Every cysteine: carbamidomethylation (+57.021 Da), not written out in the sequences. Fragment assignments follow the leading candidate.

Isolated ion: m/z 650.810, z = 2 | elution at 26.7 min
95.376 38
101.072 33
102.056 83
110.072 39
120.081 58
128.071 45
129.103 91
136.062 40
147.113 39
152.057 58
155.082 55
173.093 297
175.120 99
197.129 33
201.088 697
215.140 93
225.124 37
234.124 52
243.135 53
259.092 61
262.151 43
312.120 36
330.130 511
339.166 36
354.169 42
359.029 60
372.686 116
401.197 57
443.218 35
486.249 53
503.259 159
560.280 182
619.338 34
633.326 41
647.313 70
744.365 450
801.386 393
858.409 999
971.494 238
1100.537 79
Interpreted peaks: y1 (175.120), y2 (262.151), y5 (503.259), y6 (560.280), y7 (647.313), y8 (744.365), y8²⁺ (372.686), y9 (801.386), y9²⁺ (401.197), y10 (858.409), y11 (971.494), y11²⁺ (486.249), y12 (1100.537), b2 (201.088), b3 (330.130), b4 (443.218), b3-H2O (312.120), a2 (173.093), int(GP) (155.082), int(EL-CO) (215.140), int(EL-H2O) (225.124), int(EL) (243.135), int(EE) (259.092), int(PSGP) (339.166), Imm-E (102.056)
Peptide candidates:
1. AEELGGPSGPGSSR [0.99]
Molecular formula: C52H85N17O22
Theoretical neutral mass: 1299.6055 Da
Matched intensity: 88%
Backbone bonds with an ion: 10 of 13
Organism: Homo sapiens
Observed mass: 1299.605 Da
Order not fixed by the main ion series: A1-E2, P10-S12

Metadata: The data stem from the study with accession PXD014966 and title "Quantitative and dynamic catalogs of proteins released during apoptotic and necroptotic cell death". Organism of origin: Homo sapiens. Sample conditions: time: 7 h; method: label-free. The enzyme used for digestion was trypsin. The peptide ions were fragmented by HCD.